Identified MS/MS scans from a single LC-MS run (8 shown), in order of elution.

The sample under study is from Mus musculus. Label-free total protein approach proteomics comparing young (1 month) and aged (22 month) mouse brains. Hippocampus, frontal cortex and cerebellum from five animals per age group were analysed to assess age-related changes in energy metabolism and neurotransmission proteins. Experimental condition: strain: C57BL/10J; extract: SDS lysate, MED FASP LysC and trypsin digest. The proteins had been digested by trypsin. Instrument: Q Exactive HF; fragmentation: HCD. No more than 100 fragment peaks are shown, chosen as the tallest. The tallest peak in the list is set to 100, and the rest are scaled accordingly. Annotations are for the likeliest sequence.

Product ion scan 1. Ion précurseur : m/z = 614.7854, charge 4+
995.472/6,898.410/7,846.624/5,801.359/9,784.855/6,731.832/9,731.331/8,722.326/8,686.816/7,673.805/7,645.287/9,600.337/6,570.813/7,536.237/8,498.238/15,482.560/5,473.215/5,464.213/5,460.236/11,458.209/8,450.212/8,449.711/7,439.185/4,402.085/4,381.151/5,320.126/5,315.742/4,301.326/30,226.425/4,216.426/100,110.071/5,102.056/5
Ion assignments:
y4	460.236
y7 +PED	801.359
y8 +P	898.410
y8(2+)	449.711
y9 +P	995.472
y9(2+)	498.238
b4	381.151
b11(2+)	645.287
b12(3+) +T	464.213
b13(2+) +A	731.331
b12-18(2+)	686.816
b13-18(2+)	722.326
int. PPPED	536.237
imm E	102.056
imm H	110.071
y8(2+)+i	450.212
b13(2+)+i	731.832
Sequence: AGHDYHVRSEHTAPPPEDPTDK, 0.90
Calculated monoisotopic mass: 2455.1153 Da
Precursor mass error: -1.1 ppm
Backbone bonds with an ion: 7 of 21
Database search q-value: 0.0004
Precursor neutral mass: 2455.112 Da
Residues whose order the peaks leave open: A1-D4, Y5-H11, P16-D18, P19-K22

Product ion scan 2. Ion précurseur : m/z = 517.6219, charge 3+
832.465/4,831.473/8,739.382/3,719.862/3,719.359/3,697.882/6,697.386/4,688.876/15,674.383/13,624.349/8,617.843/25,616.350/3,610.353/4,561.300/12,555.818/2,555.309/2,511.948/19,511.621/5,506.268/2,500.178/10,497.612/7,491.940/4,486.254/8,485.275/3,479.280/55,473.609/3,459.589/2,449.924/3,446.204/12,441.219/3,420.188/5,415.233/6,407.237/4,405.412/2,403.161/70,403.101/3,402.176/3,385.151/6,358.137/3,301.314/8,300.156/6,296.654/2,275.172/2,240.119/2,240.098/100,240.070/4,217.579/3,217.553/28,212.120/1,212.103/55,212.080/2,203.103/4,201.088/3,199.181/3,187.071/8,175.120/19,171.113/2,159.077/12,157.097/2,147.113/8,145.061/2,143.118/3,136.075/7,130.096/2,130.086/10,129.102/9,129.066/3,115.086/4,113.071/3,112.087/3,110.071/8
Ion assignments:
y1 +R	175.120
y3 +HE	441.219
y6 +NAL	739.382
y12(3+)	479.280
b2 +DA	187.071
b3 +L	300.156
b10(2+)	555.818
b11(2+) +H	624.349
b12(2+) +E	688.876
y9-17(2+)	561.300
y10-17(2+)	617.843
y11-17(2+)	674.383
a2	159.077
p-18(3+)	511.621
p-17(3+)	511.948
imm H	110.071
imm R-17	112.087
Sequence: DALLSRRNALHER, 0.95
Calculated monoisotopic mass: 1549.8437 Da
Precursor mass error: +0.1 ppm
Backbone bonds with an ion: 7 of 12
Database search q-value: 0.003
Precursor neutral mass: 1549.844 Da
Residues whose order the peaks leave open: L4-R7, N8-L10

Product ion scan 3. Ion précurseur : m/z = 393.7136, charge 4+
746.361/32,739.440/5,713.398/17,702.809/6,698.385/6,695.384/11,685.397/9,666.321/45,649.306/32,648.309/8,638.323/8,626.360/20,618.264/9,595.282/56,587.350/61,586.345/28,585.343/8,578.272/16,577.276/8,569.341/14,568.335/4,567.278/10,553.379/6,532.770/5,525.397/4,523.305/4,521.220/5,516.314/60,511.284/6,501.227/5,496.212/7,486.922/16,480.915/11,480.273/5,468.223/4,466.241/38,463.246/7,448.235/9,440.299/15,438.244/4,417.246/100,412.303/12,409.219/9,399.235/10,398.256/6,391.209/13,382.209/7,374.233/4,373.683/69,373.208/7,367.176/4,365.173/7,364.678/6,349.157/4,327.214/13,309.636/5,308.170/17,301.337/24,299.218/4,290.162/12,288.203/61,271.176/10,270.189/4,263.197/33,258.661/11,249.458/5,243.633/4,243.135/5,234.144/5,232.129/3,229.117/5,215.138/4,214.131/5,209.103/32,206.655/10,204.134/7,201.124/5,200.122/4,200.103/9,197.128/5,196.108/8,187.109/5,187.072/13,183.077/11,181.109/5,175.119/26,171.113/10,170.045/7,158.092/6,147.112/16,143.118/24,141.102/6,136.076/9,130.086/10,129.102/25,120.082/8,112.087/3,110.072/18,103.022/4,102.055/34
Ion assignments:
y1 +K	147.112
y2 +G	204.134
y4 +RC	463.246
y4(2+)	232.129
y5 +D	578.272
y6 +A	649.306
y7 +P	746.361
y7(2+)	373.683
y7(3+)	249.458
y14(3+)	486.922
b2 +IG	171.113
b3 +R	327.214
b4 +I	440.299
b5 +I	553.379
b7 +EG	739.440
y1-18	129.102
y1-17	130.086
y2-17	187.109
y7-18(2+)	364.678
y7-17(2+)	365.173
y10-18(2+)	501.227
a2	143.118
a3	299.218
a4	412.303
imm E	102.055
imm R-17	112.087
Sequence: IGRIIEGSPADRCGK, 0.99
Calculated monoisotopic mass: 1570.8250 Da
Precursor mass error: +0.2 ppm
Backbone bonds with an ion: 12 of 14
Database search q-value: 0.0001
Precursor neutral mass: 1570.825 Da
Residues whose order the peaks leave open: E6-G7, R12-C13
Likely co-fragmented peptide: HAVTGEAVELR [z=3] - y1 175.119, b2 209.103, y2 288.203, b3 308.170, b4 409.219, y3 417.246, b5 466.241, y4 516.314, y5 587.350, b6 595.282, b7 666.321

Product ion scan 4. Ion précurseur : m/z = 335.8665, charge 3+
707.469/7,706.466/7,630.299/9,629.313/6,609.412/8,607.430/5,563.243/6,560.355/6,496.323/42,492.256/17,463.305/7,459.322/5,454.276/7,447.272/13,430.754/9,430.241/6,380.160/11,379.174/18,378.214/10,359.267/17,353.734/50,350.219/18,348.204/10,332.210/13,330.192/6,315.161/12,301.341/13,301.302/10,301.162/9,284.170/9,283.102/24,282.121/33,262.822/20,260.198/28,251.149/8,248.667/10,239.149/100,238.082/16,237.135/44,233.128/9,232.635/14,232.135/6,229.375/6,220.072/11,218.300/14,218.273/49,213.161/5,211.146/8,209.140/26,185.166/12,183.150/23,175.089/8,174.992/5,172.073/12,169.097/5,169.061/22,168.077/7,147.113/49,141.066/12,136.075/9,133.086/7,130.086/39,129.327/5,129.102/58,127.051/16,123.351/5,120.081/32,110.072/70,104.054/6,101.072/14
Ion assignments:
y1 +K	147.113
y2 +L	260.198
y3 +V	359.267
y4 +H	496.323
y4(2+)	248.667
y5 +I	609.412
y6 +P	706.466
y6(2+)	353.734
b8(2+)	430.241
y1-18	129.102
y1-17	130.086
y8-17(2+)	430.754
b2-18	168.077
b2-17	169.061
b3-18	282.121
b3-17	283.102
b4-18	379.174
b4-17	380.160
b5-18	492.256
b6-18	629.313
b6-17	630.299
b6-18(2+)	315.161
a1	101.072
p-17(3+)	330.192
int. GN	172.073
int. PI-28	183.150
int. VL-28	185.166
int. HV-28	209.140
int. PI	211.146
int. VL	213.161
int. HV	237.135
int. IH	251.149
int. PIH	348.204
int. IHV	350.219
int. PIHV	447.272
int. IHVL	463.305
int. PIHVL	560.355
imm H	110.072
Sequence: QGNPIHVLK, 0.99
Calculated monoisotopic mass: 1004.5767 Da
Precursor mass error: +0.9 ppm
Backbone bonds with an ion: 6 of 8
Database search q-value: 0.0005
Precursor neutral mass: 1004.578 Da
Residues whose order the peaks leave open: Q1-N3

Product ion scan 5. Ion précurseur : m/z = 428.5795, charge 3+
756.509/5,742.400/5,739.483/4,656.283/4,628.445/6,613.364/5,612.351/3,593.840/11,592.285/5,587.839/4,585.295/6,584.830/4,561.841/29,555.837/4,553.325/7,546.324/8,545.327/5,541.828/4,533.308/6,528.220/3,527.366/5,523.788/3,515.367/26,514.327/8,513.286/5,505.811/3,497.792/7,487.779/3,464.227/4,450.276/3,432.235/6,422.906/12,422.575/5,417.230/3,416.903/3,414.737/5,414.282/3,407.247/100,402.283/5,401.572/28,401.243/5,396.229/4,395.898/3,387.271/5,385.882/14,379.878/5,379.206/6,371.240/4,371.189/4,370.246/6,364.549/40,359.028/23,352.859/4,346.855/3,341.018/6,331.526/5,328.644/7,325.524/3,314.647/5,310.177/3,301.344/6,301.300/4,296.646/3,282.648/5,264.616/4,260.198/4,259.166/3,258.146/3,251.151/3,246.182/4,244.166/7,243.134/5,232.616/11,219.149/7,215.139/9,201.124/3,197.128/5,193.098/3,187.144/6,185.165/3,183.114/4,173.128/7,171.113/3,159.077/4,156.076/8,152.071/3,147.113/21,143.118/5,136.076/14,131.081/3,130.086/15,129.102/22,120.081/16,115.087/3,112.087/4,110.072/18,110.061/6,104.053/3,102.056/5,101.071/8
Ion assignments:
y1 +K	147.113
y4 +VIR	515.367
y5 +I	628.445
y6 +Q	756.509
b5	528.220
b6 +Q	656.283
y1-18	129.102
y1-17	130.086
y6-17	739.483
y6-17(2+)	370.246
p-18(3+)	422.575
p-17(3+)	422.906
imm Q	101.071
imm M	104.053
imm R-17	112.087
Sequence: MANNPQIVIRK, 0.90
Calculated monoisotopic mass: 1282.7180 Da
Precursor mass error: -1.0 ppm
Backbone bonds with an ion: 4 of 10
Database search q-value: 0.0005
Precursor neutral mass: 1282.717 Da
Residues whose order the peaks leave open: M1-P5, V8-R10

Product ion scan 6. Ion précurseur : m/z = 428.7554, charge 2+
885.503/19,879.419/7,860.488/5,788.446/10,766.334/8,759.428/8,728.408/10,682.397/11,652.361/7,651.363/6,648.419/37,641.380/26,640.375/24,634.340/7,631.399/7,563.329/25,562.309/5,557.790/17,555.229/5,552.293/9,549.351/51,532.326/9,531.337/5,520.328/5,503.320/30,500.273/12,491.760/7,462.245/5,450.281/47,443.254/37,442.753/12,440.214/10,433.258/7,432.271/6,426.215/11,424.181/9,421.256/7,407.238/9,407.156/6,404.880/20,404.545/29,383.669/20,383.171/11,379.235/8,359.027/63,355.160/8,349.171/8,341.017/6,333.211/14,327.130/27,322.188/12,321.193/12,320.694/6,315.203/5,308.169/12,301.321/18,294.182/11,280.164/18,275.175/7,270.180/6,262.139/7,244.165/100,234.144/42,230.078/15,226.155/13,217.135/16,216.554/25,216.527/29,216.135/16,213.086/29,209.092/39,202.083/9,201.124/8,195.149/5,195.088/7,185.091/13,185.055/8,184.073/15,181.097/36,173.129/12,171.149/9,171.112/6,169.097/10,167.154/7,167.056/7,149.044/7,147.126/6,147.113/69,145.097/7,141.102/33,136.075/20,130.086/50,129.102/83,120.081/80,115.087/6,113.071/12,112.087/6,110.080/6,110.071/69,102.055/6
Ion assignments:
y1 +K	147.113
y2 +F	294.182
y3 +R	450.281
y4 +V	549.351
y4(2+)	275.175
y5 +V	648.419
b2 +[-17.0265]-QP	209.092
b5 +VVR	563.329
y1-18	129.102
y1-17	130.086
y3-18	432.271
y3-17	433.258
y4-18	531.337
y4-17	532.326
a2	181.097
a3	280.164
imm R-17	112.087
imm F	120.081
Sequence: [-17.0265]-QPVVRFK, 0.99
Calculated monoisotopic mass: 855.4967 Da
Precursor mass error: -0.5 ppm
Backbone bonds with an ion: 5 of 6
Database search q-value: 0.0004
Precursor neutral mass: 855.496 Da
Residues whose order the peaks leave open: Q1-P2

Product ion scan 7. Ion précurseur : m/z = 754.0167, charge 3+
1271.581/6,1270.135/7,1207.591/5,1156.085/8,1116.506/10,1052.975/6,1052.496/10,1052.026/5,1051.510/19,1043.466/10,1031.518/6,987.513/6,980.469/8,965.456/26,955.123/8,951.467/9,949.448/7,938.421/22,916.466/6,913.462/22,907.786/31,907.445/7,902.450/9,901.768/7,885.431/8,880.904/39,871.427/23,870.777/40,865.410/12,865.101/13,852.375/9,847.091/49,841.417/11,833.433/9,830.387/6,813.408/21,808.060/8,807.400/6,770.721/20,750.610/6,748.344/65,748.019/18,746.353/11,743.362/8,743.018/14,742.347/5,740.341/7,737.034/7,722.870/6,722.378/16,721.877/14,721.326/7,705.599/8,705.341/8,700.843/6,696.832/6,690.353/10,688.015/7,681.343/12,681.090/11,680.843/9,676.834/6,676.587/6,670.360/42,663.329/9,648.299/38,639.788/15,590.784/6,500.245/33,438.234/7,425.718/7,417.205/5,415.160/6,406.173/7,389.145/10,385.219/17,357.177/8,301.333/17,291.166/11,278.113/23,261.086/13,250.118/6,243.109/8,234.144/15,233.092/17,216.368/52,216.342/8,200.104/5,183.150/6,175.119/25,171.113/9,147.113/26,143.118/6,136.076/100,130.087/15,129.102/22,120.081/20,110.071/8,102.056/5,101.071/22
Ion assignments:
y1 +R	175.119
y6	721.326
y7 +M	852.375
y8 +L	965.456
y15(2+)	880.904
y16(2+) +D	938.421
b3 +RID	385.219
b4 +D	500.245
b7(2+) +GHR	425.718
b10(2+) +LCN	590.784
b11(2+) +D	648.299
b18(2+)	1043.466
b7-17(2+)	417.205
b11-17(2+)	639.788
p-18(3+)	748.019
p-17(3+)	748.344
int. VQE	357.177
imm Q	101.071
imm E	102.056
imm H	110.071
Sequence: RIDDGHRLCNDLMSCVQER, 0.90
Calculated monoisotopic mass: 2259.0307 Da
Precursor mass error: -1.1 ppm
Backbone bonds with an ion: 8 of 18
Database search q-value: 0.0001
Precursor neutral mass: 2259.028 Da
Residues whose order the peaks leave open: R1-D3, G5-R7, L8-N10, S14-E18

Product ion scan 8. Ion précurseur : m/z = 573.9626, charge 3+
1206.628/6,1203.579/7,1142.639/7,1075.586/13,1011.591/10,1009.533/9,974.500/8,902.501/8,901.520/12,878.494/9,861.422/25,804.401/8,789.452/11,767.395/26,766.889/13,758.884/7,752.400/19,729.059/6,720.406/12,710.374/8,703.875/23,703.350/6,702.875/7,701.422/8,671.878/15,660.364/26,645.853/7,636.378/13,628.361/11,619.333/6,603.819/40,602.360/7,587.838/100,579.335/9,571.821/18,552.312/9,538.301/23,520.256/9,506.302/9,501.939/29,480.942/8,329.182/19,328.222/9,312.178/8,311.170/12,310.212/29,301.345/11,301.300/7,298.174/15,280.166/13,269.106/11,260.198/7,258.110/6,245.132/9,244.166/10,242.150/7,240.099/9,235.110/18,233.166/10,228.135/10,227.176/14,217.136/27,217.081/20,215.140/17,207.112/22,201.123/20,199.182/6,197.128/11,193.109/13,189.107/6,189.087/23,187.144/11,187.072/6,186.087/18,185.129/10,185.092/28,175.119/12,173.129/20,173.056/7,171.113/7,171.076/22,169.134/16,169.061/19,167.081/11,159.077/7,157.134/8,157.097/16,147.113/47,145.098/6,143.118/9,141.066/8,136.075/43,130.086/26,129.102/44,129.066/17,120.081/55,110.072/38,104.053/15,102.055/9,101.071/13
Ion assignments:
y1 +K	147.113
y5	602.360
y6 +V	701.422
y10	1075.586
y10(2+)	538.301
y11 +M	1206.628
y11(2+)	603.819
y12(2+) +I	660.364
y13(2+) +S	703.875
y14(2+) +P	752.400
y14(3+)	501.939
b2 +TD	217.081
y1-18	129.102
y1-17	130.086
y10-64	1011.591
y10-64(2+)	506.302
y11-64	1142.639
y11-64(2+)	571.821
y12-64(2+)	628.361
y13-64(2+)	671.878
y14-64(2+)	720.406
a2	189.087
imm E	102.055
imm M	104.053
Sequence: TDPSIMGGM[+15.9949]IVRIGEK, 0.99
Calculated monoisotopic mass: 1718.8695 Da
Precursor mass error: -2.1 ppm
Backbone bonds with an ion: 8 of 15
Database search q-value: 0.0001
Precursor neutral mass: 1718.866 Da
Residues whose order the peaks leave open: T1-D2, G7-I10, R12-E15